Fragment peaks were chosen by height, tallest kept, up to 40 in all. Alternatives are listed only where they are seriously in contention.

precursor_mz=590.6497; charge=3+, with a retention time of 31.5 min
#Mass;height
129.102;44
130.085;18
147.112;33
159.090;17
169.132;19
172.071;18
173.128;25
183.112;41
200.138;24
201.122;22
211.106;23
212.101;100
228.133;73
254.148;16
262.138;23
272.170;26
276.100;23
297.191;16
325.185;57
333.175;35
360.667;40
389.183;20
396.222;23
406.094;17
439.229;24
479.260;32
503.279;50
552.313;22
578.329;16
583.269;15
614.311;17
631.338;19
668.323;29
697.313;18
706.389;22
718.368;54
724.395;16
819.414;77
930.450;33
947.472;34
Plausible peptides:
  INPNIATVQTSQGLADK: confident, 99%
Formula: C75H128N22O27
Precursor mass error: -2.6 ppm
Backbone bonds with an ion: 13 of 16
From protein: Multifunctional protein CAD (CAD, P27708)
Protein positions: 433-449
Neutral mass: 1768.927 Da
Residues the ladder does not order: I1-N2, A6-T7, G13-L14
Marked peaks:
147.112  y1
262.138  y2
333.175  y3
503.279  y5
631.338  y6
718.368  y7
819.414  y8
947.472  y9
228.133  b2
325.185  b3
439.229  b4
552.313  b5
724.395  b7
129.102  y1-H2O
130.085  y1-NH3
614.311  y6-NH3
930.450  y9-NH3
211.106  b2-NH3
706.389  b7-H2O
200.138  a2
297.191  a3
173.128  internal TV-CO
183.112  internal TV-H2O
201.122  internal TV
212.101  internal NP
396.222  internal PNIA

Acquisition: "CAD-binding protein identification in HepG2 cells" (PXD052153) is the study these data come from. Sample: Homo sapiens. Anti-FLAG M2 agarose pull-down of FLAG-CAD from HepG2 cells, washed in ammonium bicarbonate, on-bead DTT/IAA reduction-alkylation and trypsin digestion, C18 cleanup; LC-MS/MS on Q Exactive. Experimental condition: strain: HepG2; material: cell lysate; genotype: stable expression of FLAG-tagged CAD; treatment: pull-down with bait FLAG-CAD; extract: anti-FLAG M2 affinity purification, on-bead tryptic digest. The digest was prepared with trypsin. Spectra from Q Exactive, fragmentation method HCD.